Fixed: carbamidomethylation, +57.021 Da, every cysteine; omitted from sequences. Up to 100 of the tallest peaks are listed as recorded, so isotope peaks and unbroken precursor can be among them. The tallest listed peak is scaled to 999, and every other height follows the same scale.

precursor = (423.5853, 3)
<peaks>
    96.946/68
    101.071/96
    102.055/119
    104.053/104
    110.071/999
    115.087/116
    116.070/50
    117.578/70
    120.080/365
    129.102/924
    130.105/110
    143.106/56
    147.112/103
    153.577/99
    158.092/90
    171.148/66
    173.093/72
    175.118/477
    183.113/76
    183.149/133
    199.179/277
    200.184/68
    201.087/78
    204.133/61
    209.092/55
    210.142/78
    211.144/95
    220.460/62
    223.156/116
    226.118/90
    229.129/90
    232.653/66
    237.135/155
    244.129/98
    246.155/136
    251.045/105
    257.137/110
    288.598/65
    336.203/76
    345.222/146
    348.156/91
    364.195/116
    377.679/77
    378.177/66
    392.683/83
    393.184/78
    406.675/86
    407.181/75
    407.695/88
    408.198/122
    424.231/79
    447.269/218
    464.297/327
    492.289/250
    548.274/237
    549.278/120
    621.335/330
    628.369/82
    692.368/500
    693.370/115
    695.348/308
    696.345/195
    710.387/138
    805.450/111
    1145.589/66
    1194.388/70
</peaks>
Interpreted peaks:
102.055: imm E
110.071: imm H
120.080: imm F
158.092: y1-NH3
173.093: internal AE-CO
175.118: y1
201.087: internal AE
211.144: b2-NH3
229.129: y2-NH3
232.653: b4++
237.135: internal VH
246.155: y2
336.203: internal VVH
345.222: y3
348.156: internal AEF
447.269: b4-NH3
464.297: b4
492.289: y4
621.335: y5
692.368: y6
693.370: y6 isotope
805.450: y7
Likeliest peptide: KVVHIAEFVAR (confidence 0.99)
Modified residues: none
Chemical formula: C59H97N17O14
Calculated mass: 1267.7401 Da
Matched intensity: 48%
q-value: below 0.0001
Protein's organism: Nitrospira moscoviensis
Residues whose order the peaks leave open: K1-H4

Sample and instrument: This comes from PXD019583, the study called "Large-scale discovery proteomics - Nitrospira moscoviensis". The sample derives from Nitrospira moscoviensis. Sample details: run type: fraction series; strain: M-1; genome: NZ_CP011801.1; material: cells; medium: NOB mineral salts medium with nitrite; setting: membrane bioreactor, steady state; extract: soluble protein fraction, high pH reversed-phase fractionated; fraction: high pH fraction 6. Proteins were subjected to digestion with trypsin. Mass spectrometer: Q Exactive.